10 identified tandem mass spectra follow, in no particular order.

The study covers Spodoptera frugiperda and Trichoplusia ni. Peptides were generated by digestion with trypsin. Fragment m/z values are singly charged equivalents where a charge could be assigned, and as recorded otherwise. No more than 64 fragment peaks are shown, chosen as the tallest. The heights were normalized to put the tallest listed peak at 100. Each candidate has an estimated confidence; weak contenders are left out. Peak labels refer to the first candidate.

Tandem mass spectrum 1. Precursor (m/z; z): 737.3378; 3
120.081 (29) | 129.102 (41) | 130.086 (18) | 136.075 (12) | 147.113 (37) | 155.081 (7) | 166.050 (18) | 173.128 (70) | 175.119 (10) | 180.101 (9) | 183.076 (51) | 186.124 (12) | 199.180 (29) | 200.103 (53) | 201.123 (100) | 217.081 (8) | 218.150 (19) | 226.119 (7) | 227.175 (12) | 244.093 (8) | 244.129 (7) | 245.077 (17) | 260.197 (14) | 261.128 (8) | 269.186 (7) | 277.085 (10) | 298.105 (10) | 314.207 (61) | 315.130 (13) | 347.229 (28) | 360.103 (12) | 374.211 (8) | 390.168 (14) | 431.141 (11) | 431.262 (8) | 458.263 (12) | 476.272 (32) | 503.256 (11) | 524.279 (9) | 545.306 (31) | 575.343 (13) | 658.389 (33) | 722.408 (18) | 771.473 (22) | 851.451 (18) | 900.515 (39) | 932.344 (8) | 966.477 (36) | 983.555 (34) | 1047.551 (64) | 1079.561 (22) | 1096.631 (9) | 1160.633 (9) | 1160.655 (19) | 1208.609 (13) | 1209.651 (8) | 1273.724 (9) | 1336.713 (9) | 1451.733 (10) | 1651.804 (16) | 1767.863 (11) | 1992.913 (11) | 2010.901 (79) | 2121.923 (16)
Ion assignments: 120.081 = imm(F), 129.102 = y_1-H2O, 130.086 = y_1-NH3, 147.113 = y_1, 183.076 = b_2-NH3, 200.103 = b_2, 260.197 = y_2, 298.105 = b_3-NH3, 315.130 = b_3, 347.229 = y_3, 360.103 = internal-DED, 431.141 = internal-DEDA, 458.263 = y_4-H2O, 476.272 = y_4, 575.343 = y_5, 722.408 = y_6, 851.451 = y_7, 966.477 = y_8, 1079.561 = y_9, 1208.609 = y_10, 1451.733 = y_12, 1651.804 = y_14, 2010.901 = y_17, 2121.923 = y_18-NH3
Call: AQDEDAEDKEIDEFVESLK - 0.99
PTMs: none; Calculated monoisotopic mass: 2208.9910 Da; From protein: Hepatocyte growth factor-regulated tyrosine kinase substrate (LOC118264612, A0A9R0F6H8); Position in protein: 361-379

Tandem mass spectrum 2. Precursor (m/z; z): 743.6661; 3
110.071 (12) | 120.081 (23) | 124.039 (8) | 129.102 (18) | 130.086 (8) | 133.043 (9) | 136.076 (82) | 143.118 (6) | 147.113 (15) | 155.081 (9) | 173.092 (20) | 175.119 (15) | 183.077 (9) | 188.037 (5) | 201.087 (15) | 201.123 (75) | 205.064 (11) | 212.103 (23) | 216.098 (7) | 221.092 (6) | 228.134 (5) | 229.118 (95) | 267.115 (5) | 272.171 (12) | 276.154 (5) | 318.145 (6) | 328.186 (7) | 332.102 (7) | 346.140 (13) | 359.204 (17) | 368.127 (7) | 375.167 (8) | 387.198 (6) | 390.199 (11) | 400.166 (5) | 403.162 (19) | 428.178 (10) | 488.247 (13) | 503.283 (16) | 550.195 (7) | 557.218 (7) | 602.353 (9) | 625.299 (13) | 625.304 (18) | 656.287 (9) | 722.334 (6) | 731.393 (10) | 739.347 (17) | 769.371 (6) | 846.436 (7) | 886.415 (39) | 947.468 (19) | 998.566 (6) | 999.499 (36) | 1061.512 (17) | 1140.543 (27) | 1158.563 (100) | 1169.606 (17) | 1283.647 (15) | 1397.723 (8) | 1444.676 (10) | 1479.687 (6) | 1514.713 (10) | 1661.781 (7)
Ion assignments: 110.071 = imm(H), 120.081 = imm(F), 133.043 = imm(C(cam)), 136.076 = imm(Y), 173.092 = a_2, 175.119 = y_1, 183.077 = b_2-H2O, 201.087 = b_2, 272.171 = y_2, 332.102 = internal-C(cam)NG, 346.140 = b_3-H2O, 359.204 = y_3, 368.127 = internal-YGM(ox), 403.162 = b_4-H2O, 488.247 = y_4, 550.195 = b_5-H2O, 625.304 = y_5, 722.334 = parent-CH4SO³⁺, 739.347 = y_6, 886.415 = y_7, 999.499 = y_8, 1169.606 = y_10, 1283.647 = y_11, 1514.713 = y_13, 1661.781 = y_14
Call: EAYGM(ox)FAC(cam)NGLLFNHESPR - 0.99
PTMs: oxidation on M5 and carbamidomethylation on C8; Calculated monoisotopic mass: 2227.9779 Da

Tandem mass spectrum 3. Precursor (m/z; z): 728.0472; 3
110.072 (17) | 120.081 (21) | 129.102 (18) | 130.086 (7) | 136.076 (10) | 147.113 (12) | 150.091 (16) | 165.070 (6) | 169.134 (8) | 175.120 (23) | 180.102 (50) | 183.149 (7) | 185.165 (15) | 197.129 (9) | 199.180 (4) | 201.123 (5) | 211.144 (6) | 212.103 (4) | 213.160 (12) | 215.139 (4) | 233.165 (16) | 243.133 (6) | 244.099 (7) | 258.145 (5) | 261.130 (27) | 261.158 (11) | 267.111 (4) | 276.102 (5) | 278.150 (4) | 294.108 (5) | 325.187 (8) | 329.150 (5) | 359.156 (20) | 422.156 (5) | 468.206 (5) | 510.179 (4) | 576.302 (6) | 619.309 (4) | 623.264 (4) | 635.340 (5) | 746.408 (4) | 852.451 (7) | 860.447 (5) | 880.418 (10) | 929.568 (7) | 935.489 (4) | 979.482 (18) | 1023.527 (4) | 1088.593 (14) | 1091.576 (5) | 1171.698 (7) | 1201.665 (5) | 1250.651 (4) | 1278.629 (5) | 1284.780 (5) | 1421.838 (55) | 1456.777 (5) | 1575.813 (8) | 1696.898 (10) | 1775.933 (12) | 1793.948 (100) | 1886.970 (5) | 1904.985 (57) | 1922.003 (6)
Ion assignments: 110.072 = imm(H), 120.081 = imm(F), 175.120 = y_1, 183.149 = internal-PL-CO, 197.129 = b_2-CH4SO, 211.144 = internal-PL, 215.139 = internal-IE-CO, 243.133 = internal-IE, 261.130 = b_2, 276.102 = internal-M(ox)Q, 325.187 = b_3-CH4SO, 510.179 = internal-PC(cam)DH, 623.264 = internal-PC(cam)DHI, 929.568 = y_7, 1171.698 = y_9, 1284.780 = y_10, 1421.838 = y_11, 1696.898 = y_13, 1775.933 = y_14-H2O, 1793.948 = y_14, 1904.985 = y_15-NH3, 1922.003 = y_15
Call: LM(ox)QPC(cam)DHIIEIQFPLRR - 0.99
PTMs: oxidation on M2 and carbamidomethylation on C5; Calculated monoisotopic mass: 2181.1187 Da

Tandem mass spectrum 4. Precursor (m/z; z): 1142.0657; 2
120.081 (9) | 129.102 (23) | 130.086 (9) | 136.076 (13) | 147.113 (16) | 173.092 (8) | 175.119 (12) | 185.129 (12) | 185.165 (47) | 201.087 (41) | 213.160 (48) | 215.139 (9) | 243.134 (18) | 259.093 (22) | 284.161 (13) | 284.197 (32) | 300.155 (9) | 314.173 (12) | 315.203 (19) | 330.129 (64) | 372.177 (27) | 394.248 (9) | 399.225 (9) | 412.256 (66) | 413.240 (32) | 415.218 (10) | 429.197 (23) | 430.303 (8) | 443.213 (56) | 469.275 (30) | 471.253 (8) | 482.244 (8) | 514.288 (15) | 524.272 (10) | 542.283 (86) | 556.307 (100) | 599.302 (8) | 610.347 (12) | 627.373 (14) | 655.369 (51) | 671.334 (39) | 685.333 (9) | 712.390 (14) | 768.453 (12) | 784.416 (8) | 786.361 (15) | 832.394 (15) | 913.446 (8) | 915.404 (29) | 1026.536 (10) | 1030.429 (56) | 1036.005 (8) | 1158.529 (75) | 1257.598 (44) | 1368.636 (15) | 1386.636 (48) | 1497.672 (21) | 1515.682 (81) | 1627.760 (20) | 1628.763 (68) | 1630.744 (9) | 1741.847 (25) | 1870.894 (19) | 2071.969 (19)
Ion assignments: 129.102 = y_1-H2O, 130.086 = y_1-NH3, 147.113 = y_1, 173.092 = internal-AE-CO, 185.129 = internal-IA, 185.165 = a_2, 201.087 = internal-AE, 213.160 = b_2, 215.139 = internal-EI-CO, 243.134 = internal-EI, 259.093 = internal-EE, 284.197 = b_3, 314.173 = internal-IAE, 315.203 = y_3, 330.129 = internal-AEE, 372.177 = internal-EEI, 394.248 = y_4-H2O, 412.256 = y_4, 413.240 = b_4, 443.213 = internal-IAEE, 469.275 = y_5, 514.288 = a_5, 524.272 = b_5-H2O, 542.283 = b_5, 556.307 = y_6, 627.373 = a_6, 655.369 = b_6, 671.334 = y_7, 768.453 = b_7, 786.361 = y_8, 915.404 = y_9, 1026.536 = b_9, 1030.429 = y_10, 1158.529 = y_11, 1257.598 = y_12, 1368.636 = y_13-H2O, 1386.636 = y_13, 1497.672 = y_14-H2O, 1515.682 = y_14, 1628.763 = y_15, 1741.847 = y_16, 1870.894 = y_17
Call: VIAEEIIEEVKDEDDSGPPAK - 0.99
PTMs: none; Calculated monoisotopic mass: 2282.1166 Da; From protein: Splicing factor YJU2 (LOC118263534, A0A9R0CWE1); Position in protein: 209-229

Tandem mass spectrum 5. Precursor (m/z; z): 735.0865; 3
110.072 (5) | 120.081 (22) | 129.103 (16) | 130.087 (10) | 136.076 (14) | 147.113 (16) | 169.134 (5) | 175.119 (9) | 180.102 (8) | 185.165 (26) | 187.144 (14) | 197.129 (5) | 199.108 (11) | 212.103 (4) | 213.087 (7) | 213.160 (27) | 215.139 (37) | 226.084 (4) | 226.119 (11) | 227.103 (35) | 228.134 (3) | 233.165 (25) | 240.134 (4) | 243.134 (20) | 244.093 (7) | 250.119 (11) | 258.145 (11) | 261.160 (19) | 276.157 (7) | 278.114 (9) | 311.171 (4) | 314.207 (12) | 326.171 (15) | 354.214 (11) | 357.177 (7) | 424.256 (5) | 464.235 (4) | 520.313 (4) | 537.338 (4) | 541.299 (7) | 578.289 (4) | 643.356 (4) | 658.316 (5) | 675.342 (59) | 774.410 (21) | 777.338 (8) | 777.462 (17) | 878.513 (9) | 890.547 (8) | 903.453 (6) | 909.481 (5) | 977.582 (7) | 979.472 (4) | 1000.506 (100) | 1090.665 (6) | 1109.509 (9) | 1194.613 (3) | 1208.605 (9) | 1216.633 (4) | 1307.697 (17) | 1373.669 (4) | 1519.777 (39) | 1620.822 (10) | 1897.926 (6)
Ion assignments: 175.119 = y_1, 185.165 = a_2, 213.160 = b_2, 311.171 = internal-PVN, 314.207 = b_3, 326.171 = internal-PEV, 354.214 = internal-PQK, 424.256 = internal-PVNL, 537.338 = internal-PVNLL, 578.289 = y_5, 658.316 = y_6-NH3, 675.342 = y_6, 774.410 = y_7, 903.453 = y_8, 977.582 = b_9, 1000.506 = y_9, 1090.665 = b_10
Call: VLTPQKPVNLLPEVPSQTSR - 0.98
PTMs: none; Calculated monoisotopic mass: 2202.2372 Da

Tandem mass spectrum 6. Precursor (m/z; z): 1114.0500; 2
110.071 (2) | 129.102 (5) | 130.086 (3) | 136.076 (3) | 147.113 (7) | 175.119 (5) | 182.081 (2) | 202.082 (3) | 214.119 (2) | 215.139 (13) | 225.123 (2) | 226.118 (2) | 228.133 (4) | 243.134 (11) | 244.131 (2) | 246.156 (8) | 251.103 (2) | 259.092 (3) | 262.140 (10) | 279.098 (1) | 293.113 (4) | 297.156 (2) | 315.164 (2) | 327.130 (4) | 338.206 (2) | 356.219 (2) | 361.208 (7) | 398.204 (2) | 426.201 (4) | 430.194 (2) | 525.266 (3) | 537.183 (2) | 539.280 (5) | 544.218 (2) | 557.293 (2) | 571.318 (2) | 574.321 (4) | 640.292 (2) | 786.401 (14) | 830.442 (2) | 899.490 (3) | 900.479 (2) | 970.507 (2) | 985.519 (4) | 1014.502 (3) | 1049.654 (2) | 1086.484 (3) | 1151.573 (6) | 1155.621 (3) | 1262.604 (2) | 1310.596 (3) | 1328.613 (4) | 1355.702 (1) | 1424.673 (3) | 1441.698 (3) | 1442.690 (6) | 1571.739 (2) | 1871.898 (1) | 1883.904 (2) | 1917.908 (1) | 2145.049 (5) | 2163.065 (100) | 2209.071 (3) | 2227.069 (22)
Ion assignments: 110.071 = imm(H), 129.102 = y_1-H2O, 130.086 = y_1-NH3, 136.076 = imm(Y), 147.113 = y_1, 215.139 = a_2, 225.123 = b_2-H2O, 243.134 = b_2, 244.131 = y_2-H2O, 262.140 = y_2, 327.130 = internal-PDN, 338.206 = b_3-H2O, 356.219 = b_3, 361.208 = y_3, 426.201 = internal-PDNV, 430.194 = internal-NSVE, 525.266 = internal-PDNVV, 539.280 = b_5-H2O, 544.218 = internal-YQHD, 557.293 = b_5, 574.321 = y_5, 640.292 = internal-PDNVVD, 786.401 = y_7, 899.490 = y_8, 1014.502 = y_9, 1151.573 = y_10, 1262.604 = y_11-NH3, 1310.596 = b_11-H2O, 1328.613 = b_11, 1424.673 = b_12-NH3, 1441.698 = b_12, 1442.690 = y_12, 1571.739 = y_13, 1871.898 = y_16
Call: EIINSVEYQHDLPDNVVDK - 0.99
PTMs: none; Calculated monoisotopic mass: 2226.0804 Da; From protein: rhomboid protease (LOC118274876, A0A9R0EPB3); Position in protein: 45-63

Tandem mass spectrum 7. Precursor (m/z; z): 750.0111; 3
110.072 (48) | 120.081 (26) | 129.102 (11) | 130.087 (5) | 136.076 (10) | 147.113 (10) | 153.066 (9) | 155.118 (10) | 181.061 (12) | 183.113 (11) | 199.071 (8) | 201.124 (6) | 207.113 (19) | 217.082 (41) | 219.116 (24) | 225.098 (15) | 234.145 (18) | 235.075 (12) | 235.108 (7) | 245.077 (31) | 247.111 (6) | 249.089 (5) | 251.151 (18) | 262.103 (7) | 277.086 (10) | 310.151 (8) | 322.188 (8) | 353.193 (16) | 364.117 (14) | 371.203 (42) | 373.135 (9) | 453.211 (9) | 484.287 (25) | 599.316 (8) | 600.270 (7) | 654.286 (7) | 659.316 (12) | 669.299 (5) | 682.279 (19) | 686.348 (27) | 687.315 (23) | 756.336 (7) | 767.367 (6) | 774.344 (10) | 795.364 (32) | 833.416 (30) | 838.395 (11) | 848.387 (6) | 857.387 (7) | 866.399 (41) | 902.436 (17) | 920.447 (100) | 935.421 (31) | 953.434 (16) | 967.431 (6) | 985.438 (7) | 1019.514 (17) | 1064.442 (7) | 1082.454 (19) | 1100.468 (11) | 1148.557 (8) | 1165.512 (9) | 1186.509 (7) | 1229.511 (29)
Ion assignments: 110.072 = imm(H), 120.081 = imm(F), 129.102 = y_1-H2O, 130.087 = y_1-NH3, 147.113 = y_1, 207.113 = internal-SF-CO, 217.082 = a_2, 225.098 = internal-HS, 234.145 = y_2, 235.075 = internal-SM(ox), 235.108 = internal-SF, 245.077 = b_2, 249.089 = internal-M(ox)E-CO, 251.151 = internal-HL, 277.086 = internal-M(ox)E, 310.151 = internal-TAH, 322.188 = internal-AHL, 353.193 = y_3-H2O, 364.117 = internal-SM(ox)E, 371.203 = y_3, 373.135 = b_3, 453.211 = internal-SDLH, 484.287 = y_4, 599.316 = y_5, 654.286 = a_6, 682.279 = b_6, 686.348 = y_6, 767.367 = a_7, 795.364 = b_7, 833.416 = y_7, 848.387 = b_8-H2O, 866.399 = b_8, 902.436 = y_8-H2O, 920.447 = y_8, 935.421 = b_9-H2O, 953.434 = b_9, 1019.514 = y_9, 1082.454 = b_10-H2O, 1100.468 = b_10, 1148.557 = y_10, 1165.512 = b_11-CH4SO, 1229.511 = b_11
Call: DEQTAHLASM(ox)EVSFSDLHSK - 0.99
PTMs: oxidation on M10; Calculated monoisotopic mass: 2247.0114 Da

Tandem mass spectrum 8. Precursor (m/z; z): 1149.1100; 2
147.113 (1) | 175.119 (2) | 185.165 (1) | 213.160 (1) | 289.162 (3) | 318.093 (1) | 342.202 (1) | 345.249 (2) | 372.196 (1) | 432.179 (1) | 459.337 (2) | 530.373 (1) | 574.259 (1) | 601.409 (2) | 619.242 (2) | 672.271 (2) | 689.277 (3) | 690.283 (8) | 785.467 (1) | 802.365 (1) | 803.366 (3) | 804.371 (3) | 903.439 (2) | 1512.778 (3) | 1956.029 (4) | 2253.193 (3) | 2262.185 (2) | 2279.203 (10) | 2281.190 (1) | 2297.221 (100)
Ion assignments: 175.119 = y_1, 185.165 = a_2, 213.160 = b_2, 289.162 = y_2, 342.202 = b_3, 1512.778 = y_14, 1956.029 = y_18, 2297.221 = parent
Call: VIELSSRPNNQGIGILTSENR - 0.90
PTMs: none; Calculated monoisotopic mass: 2296.2135 Da

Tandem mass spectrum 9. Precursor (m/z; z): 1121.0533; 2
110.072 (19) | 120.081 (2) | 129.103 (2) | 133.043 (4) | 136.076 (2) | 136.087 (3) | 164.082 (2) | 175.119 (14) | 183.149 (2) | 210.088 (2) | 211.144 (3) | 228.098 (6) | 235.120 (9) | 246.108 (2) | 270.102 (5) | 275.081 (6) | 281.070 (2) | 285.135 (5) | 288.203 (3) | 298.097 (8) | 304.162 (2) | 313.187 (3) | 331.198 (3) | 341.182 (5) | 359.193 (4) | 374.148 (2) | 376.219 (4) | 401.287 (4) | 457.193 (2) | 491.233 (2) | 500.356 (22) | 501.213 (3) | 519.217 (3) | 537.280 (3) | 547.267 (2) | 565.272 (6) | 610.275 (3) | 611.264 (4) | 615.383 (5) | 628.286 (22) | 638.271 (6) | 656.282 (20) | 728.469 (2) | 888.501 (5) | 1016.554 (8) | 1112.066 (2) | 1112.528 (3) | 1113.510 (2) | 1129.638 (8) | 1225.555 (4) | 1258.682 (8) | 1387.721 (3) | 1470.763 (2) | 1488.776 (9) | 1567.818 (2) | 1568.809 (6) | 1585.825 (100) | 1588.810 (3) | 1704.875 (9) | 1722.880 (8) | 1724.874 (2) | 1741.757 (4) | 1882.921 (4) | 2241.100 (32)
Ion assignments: 110.072 = imm(H), 133.043 = imm(C(cam)), 175.119 = y_1, 228.098 = b_3-H2O, 235.120 = internal-HP, 246.108 = b_3, 270.102 = internal-C(cam)H-CO, 288.203 = y_2, 298.097 = internal-C(cam)H, 331.198 = a_4, 341.182 = b_4-H2O, 359.193 = b_4, 401.287 = y_3, 457.193 = internal-PTEE, 500.356 = y_4, 501.213 = b_5-H2O, 519.217 = b_5, 615.383 = y_5, 628.286 = a_6, 638.271 = b_6-H2O, 656.282 = b_6, 728.469 = y_6, 888.501 = y_7, 1016.554 = y_8, 1129.638 = y_9, 1225.555 = b_11, 1258.682 = y_10, 1387.721 = y_11, 1470.763 = y_12-H2O, 1488.776 = y_12, 1567.818 = y_13-H2O, 1568.809 = y_13-NH3, 1585.825 = y_13, 1704.875 = y_14-H2O, 1722.880 = y_14, 1741.757 = b_15, 1882.921 = y_15, 2241.100 = parent
Call: ASSLC(cam)HPTEEIQC(cam)IDVILR - 0.99
PTMs: carbamidomethylation on C5 and carbamidomethylation on C13; Calculated monoisotopic mass: 2240.0929 Da

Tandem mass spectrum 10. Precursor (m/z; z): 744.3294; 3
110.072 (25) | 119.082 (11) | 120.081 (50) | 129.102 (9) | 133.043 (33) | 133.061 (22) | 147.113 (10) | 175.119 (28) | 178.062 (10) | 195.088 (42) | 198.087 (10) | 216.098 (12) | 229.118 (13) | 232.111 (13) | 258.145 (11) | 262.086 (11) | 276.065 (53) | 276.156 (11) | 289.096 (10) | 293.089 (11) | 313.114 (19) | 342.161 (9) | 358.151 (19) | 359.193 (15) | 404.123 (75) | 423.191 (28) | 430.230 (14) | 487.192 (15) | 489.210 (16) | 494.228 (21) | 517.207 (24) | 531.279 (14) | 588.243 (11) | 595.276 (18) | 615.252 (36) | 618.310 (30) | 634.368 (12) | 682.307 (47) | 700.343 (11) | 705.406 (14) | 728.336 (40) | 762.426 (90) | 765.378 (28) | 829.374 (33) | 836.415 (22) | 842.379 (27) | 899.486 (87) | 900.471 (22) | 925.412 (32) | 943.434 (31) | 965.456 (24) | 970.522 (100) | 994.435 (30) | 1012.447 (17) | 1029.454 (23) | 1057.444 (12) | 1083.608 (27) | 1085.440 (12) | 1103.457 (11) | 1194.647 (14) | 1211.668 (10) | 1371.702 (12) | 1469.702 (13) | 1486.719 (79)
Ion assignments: 110.072 = imm(H), 120.081 = imm(F), 129.102 = y_1-H2O, 133.043 = imm(C(cam)), 147.113 = y_1, 195.088 = b_2, 258.145 = y_2-H2O, 276.156 = y_2, 358.151 = b_3, 359.193 = y_3-CH4SO, 423.191 = y_3, 430.230 = y_4-CH4SO, 487.192 = b_4, 489.210 = internal-LNTC(cam), 494.228 = y_4, 531.279 = y_5-CH4SO, 595.276 = y_5, 615.252 = b_5, 618.310 = y_6-CH4SO, 682.307 = y_6, 700.343 = a_6, 728.336 = b_6, 765.378 = y_7-CH4SO, 829.374 = y_7, 836.415 = y_8-CH4SO, 842.379 = b_7, 925.412 = b_8-H2O, 943.434 = b_8, 965.456 = y_9-CH4SO, 1029.454 = y_9, 1085.440 = b_9-H2O, 1103.457 = b_9
Call: GHYEQLNTC(cam)VEAFSTAM(ox)EK - 0.99
PTMs: carbamidomethylation on C9 and oxidation on M17; Calculated monoisotopic mass: 2229.9671 Da